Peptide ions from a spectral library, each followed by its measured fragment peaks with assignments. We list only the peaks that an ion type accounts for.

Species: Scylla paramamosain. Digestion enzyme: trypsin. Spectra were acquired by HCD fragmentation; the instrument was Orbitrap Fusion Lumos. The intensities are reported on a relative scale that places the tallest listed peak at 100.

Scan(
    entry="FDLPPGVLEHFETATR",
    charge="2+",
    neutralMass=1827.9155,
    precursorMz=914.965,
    ions={110.071: (98, "immonium H"), 120.081: (100, "immonium F"), 175.119: (54, "y1"), 235.107: (27, "a2"), 252.134: (17, "PPG internal"), 254.150: (52, "PGV internal"), 263.103: (51, "b2"), 351.203: (18, "PPGV internal"), 367.234: (16, "PGVL internal"), 448.251: (28, "y4"), 724.362: (34, "y6"), 861.421: (43, "y7"), 990.463: (25, "y8"), 1103.547: (20, "y9"), 1356.691: (28, "y12")}
)
Confidence: very strong

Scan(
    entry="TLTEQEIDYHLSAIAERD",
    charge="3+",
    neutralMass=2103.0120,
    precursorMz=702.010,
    ions={101.071: (15, "immonium Q"), 102.055: (6, "immonium E"), 110.071: (37, "immonium H"), 136.076: (7, "immonium Y"), 159.077: (6, "SA internal"), 187.144: (100, "a2"), 203.103: (12, "TE-CO internal"), 213.087: (5, "TE-H2O internal"), 215.139: (23, "b2"), 223.155: (5, "HL-CO internal"), 231.098: (11, "TE internal"), 240.098: (12, "EQ-H2O internal"), 251.150: (8, "HL internal"), 258.109: (13, "EQ internal"), 273.120: (6, "y2-NH3"), 290.146: (8, "y2"), 298.176: (6, "b3-H2O"), 301.130: (9, "YH internal"), 359.156: (6, "TEQ internal"), 416.157: (7, "DYH internal"), 490.226: (10, "y4"), 506.265: (5, "y9++"), 603.309: (6, "y5"), 674.347: (12, "y6"), 761.379: (47, "y7"), 874.463: (39, "y8"), 1011.522: (19, "y9"), 1174.585: (18, "y10"), 1289.612: (15, "y11"), 1402.696: (5, "y12")}
)
Confidence: very strong